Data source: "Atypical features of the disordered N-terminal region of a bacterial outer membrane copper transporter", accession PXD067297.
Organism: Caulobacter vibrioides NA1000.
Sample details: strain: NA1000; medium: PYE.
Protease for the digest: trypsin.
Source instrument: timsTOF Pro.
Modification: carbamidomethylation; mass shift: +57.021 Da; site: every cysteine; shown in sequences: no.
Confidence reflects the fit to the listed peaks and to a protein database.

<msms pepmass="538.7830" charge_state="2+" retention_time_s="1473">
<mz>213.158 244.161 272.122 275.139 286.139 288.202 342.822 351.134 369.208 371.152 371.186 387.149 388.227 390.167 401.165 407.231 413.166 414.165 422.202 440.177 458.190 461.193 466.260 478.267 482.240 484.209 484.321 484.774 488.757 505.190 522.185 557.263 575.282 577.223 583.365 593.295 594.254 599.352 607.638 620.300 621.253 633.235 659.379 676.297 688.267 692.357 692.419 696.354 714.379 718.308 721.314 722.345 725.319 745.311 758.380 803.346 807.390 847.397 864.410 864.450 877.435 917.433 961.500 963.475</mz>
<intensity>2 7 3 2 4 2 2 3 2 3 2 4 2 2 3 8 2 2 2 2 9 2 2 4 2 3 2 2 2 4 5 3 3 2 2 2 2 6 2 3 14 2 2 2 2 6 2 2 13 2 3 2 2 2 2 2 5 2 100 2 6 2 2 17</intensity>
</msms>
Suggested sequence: LVGDVDAYPK
Confidence: high
Molecular formula: C49H77N11O16
Calculated mass: 1075.5550 Da
Matched intensity: 56%
Bond coverage: 8 of 9
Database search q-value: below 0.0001
Protein's organism: Caulobacter vibrioides
Order taken from the database: P9-K10
Matched peaks: 244.161 = y2, 407.231 = y3, 478.267 = y4, 593.295 = y5, 692.357 = y6, 807.390 = y7, 864.410 = y8, 963.475 = y9, 482.240 = y9^2, 213.158 = b2, 575.282 = y5-18, 847.397 = y8-17, 466.260 = b5-18, 272.122 = internal VGD, 286.139 = internal VDA, 387.149 = internal GDVD, 401.165 = internal DVDA